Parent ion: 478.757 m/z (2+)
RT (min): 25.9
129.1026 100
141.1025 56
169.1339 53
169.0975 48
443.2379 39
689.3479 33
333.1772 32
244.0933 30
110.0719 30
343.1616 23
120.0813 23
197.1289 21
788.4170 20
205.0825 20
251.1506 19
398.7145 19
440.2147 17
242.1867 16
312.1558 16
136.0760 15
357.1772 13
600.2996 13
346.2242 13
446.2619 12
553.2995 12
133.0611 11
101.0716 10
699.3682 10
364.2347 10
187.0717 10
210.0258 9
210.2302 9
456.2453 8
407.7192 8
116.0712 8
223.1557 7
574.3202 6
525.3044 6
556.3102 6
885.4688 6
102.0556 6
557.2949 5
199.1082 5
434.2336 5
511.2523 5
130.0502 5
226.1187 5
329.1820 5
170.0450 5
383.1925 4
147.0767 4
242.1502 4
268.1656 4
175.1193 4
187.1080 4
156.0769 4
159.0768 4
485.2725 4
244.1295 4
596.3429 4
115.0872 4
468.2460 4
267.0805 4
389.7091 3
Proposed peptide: APVDQLKDA
Confidence in the match: very high
Other candidates: n/a
Mods: none
Molecular formula: C41H69N11O15
Theoretical neutral mass: 955.4975 Da
Interpreted peaks: 141.1025 (a2) | 169.0975 (b2) | 443.2379 (y8^2) | 689.3479 (y6) | 333.1772 (y3) | 343.1616 (internal-VDQ) | 788.4170 (y7) | 205.0825 (y2) | 440.2147 (internal-PVDQ) | 312.1558 (internal-PVD) | 357.1772 (internal-DQL) | 446.2619 (y4) | 553.2995 (internal-PVDQL) | 101.0716 (imm. Q) | 187.0717 (y2-18) | 456.2453 (internal-VDQL) | 574.3202 (y5) | 556.3102 (y5-18) | 885.4688 (y8) | 557.2949 (y5-17) | 434.2336 (b8^2) | 511.2523 (b5) | 383.1925 (b4) | 268.1656 (b3) | 485.2725 (internal-DQLK)

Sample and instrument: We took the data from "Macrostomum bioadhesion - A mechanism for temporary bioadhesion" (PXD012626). The sample derives from Macrostomum lignano. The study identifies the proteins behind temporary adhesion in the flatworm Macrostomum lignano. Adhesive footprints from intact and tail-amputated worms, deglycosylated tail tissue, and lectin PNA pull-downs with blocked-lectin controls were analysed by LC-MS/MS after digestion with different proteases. Conditions of this sample: strain: DV1; material: tail tissue; extract: deglycosylated. Digestion: Lys-N. Instrument used: Q Exactive. Fragmentation used: HCD.